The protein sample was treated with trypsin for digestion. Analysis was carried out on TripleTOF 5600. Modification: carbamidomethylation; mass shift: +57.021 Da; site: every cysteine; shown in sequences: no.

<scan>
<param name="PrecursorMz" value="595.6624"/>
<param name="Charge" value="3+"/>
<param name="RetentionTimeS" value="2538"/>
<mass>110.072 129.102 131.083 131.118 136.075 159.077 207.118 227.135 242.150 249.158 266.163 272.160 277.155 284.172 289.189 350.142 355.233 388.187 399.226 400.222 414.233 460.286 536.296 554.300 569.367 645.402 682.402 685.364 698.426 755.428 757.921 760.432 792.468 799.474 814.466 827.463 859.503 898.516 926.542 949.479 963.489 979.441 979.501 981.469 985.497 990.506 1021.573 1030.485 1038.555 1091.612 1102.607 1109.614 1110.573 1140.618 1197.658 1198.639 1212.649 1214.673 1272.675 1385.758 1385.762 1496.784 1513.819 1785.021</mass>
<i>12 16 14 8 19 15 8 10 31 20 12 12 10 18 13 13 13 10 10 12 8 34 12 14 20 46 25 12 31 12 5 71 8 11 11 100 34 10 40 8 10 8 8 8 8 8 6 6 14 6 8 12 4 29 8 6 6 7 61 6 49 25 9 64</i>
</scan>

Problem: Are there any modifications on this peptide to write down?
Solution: Negative.

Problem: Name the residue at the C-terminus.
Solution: Lysine, i.e. K.

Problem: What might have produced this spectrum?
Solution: SALQLYADQLKQAAHK
Conf.: 0.99

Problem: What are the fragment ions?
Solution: y2 (284.172), y5 (554.300), y6 (682.402), y9 (1038.555), y10 (1109.614), y11 (1272.675), y12 (1385.758), y13 (1513.819), b2 (159.077), b3 (272.160), b4 (400.222), b9 (990.506), y1-H2O (129.102), y2-H2O (266.163), y10-H2O (1091.612), y13-NH3 (1496.784), a2 (131.083), internal LQL (355.233), immonium H (110.072), immonium Y (136.075)

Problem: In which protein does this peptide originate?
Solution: Apolipoprotein A-Ib (LOC109093190, A0A8C1JCT3), residues 46 to 61.